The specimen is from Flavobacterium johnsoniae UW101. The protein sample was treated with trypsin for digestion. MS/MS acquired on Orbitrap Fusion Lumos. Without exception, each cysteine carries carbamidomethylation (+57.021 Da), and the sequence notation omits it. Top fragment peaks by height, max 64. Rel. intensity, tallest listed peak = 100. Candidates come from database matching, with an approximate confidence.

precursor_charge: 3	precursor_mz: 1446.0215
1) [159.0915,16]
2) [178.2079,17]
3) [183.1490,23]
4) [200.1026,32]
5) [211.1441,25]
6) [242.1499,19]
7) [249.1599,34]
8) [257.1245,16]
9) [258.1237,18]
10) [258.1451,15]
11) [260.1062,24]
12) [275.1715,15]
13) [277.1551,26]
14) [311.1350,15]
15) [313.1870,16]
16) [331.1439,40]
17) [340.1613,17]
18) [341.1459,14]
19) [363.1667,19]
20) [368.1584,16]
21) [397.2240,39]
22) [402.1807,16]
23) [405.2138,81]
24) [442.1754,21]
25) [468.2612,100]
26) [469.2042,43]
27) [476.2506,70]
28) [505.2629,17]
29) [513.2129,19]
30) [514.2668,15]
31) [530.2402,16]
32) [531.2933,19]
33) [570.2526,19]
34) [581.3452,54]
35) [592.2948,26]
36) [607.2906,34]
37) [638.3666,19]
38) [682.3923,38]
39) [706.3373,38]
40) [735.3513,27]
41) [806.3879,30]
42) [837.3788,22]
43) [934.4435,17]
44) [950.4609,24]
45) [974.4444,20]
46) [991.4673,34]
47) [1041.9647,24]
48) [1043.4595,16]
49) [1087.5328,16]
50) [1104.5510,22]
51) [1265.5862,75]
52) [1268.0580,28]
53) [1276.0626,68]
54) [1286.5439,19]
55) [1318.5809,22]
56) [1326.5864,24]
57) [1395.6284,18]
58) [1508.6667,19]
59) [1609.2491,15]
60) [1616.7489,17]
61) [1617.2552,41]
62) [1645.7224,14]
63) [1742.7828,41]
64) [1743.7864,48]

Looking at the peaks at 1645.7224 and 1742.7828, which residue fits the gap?
Peak-to-peak difference 97.0604; matches proline (P), residue mass 97.0528.

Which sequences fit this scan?
YLQAMQAQGIPIWAITPQNEPENPHNEPSMLMNSTEQK
Confidence: 99%
Also possible: none close

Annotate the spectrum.
y2+: 275.1715
y4+: 505.2629
y5+: 592.2948
y6+: 706.3373
y7+: 837.3788
y8+: 950.4609
y11+: 1265.5862
y13+: 1508.6667
y14+: 1645.7224
y15+: 1742.7828
y18++: 1041.9647
y22++: 1276.0626
y23++: 1326.5864
y28++: 1616.7489
b2+: 277.1551
b3+: 405.2138
b4+: 476.2506
b5+: 607.2906
b6+: 735.3513
b7+: 806.3879
b8+: 934.4435
b9+: 991.4673
b10+: 1104.5510
y2-NH3+: 258.1451
b9-NH3+: 974.4444
b10-NH3+: 1087.5328
a2+: 249.1599
int(IP-CO): 183.1490
int(QA): 200.1026
int(IP): 211.1441
int(LQ): 242.1499
int(AQG): 257.1245
int(WA): 258.1237
int(MQ): 260.1062
int(LQA): 313.1870
int(QAM): 331.1439
int(PQN): 340.1613
int(NEP): 341.1459
int(PIW): 397.2240
int(AMQA): 402.1807
int(PIWA): 468.2612
int(PQNE): 469.2042
int(PIWAI): 581.3452
int(PIWAIT): 682.3923
immonium W: 159.0915
y28++ M+1: 1617.2552
y15+ M+1: 1743.7864